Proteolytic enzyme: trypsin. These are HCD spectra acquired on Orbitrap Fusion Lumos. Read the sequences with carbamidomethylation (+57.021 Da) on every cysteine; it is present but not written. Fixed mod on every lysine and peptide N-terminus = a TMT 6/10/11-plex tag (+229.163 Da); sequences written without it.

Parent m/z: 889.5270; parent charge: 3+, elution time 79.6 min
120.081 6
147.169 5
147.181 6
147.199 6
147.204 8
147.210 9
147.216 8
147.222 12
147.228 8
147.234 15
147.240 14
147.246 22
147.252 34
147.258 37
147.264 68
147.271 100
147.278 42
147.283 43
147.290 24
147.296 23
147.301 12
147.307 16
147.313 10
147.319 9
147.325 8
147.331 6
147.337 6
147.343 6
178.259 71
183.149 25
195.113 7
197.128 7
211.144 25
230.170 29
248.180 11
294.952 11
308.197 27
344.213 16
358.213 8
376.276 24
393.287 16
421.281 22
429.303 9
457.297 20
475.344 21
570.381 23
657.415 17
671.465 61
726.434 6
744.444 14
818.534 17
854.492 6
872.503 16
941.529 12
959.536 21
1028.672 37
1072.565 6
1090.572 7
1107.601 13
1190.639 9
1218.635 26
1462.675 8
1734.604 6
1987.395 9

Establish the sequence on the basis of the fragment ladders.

The precursor has m/z 889.5270 and charge 3+, which gives a neutral mass of 2665.559 Da.

From a start of water plus a proton (19.018), the y ions read from the C-terminal end:
y1 376.276: +357.258 = K(+229.16)
y2 475.344: +99.068 = V
y4 671.465: +196.121 = a mass that would fit P + V
y5 818.534: +147.069 = F
y7 1028.672: +210.138 = a mass that would fit L/I + P
The gap from the last y ion to the whole peptide (MH+) is 1637.89, which corresponds to a gap (residues unknown)

The b series is read from the N-terminus and starts from a proton (1.007):
b1 344.213: +343.206 = N with the terminal +229.16
b2 457.297: +113.084 = L/I
b3 570.381: +113.084 = L/I
b4 657.415: +87.034 = S
b5 744.444: +87.029 = S
b6 872.503: +128.059 = Q
b7 959.536: +87.033 = S
b8 1090.572: +131.036 = M
b9 1218.635: +128.063 = Q

Given the precursor mass, the b ion at 1218.635 and the y ion at 1028.672 break bonds that are 420.27 apart: a gap (residues unknown)

So far the sequence reads NLLSSQSMQ<gap 420.27><gap 210.138>F<gap 196.121>VK, with masses in place of the unread parts. Mass does not tell L from I, so L stands for either.

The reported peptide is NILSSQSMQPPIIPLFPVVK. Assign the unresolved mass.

420.27: PPII, 420.274 by calculation
210.138: PL, 210.137 by calculation
196.121: PV, 196.121 by calculation
Peptide mass: 2665.565 Da (calculated).

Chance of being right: 0.99
Peak labels: Imm-F at 120.08; tag ion at 230.17; internal PPI at 308.20; b1 at 344.21; internal PLF at 358.21; y1 at 376.28; internal PPII at 421.28; a2 at 429.30; b2 at 457.30; y2 at 475.34; b3 at 570.38; b4 at 657.42; y4 at 671.47; b5-H2O at 726.43; b5 at 744.44; y5 at 818.53; b6-H2O at 854.49; b6 at 872.50; b7-H2O at 941.53; b7 at 959.54; y7 at 1028.67; b8-H2O at 1072.57; b8 at 1090.57; a9 at 1190.64; b9 at 1218.64